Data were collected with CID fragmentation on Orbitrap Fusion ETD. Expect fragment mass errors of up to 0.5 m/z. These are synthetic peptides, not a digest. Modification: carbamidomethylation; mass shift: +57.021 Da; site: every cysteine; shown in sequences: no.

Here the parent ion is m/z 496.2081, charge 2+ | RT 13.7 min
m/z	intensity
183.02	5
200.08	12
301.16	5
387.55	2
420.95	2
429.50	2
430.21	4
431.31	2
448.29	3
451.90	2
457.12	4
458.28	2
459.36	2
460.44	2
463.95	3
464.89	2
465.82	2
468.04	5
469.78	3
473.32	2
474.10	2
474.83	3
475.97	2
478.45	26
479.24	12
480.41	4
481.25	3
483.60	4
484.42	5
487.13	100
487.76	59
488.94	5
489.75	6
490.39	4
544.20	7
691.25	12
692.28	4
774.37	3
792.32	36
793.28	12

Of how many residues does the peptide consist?
It has 9 residues.

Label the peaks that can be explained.
b2-NH3 = 183.02, b2 = 200.08, b3 = 301.16, b4-H2O = 430.21, b4 = 448.29, y4 = 457.12, p-H2O++ = 487.13, y5 = 544.20, y6 = 691.25, y6 isotope = 692.28, y7-H2O = 774.37, y7 = 792.32, y7 isotope = 793.28

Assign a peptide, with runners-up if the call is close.
AQTFSGHED - very high

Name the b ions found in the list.
b2, b3 and b4.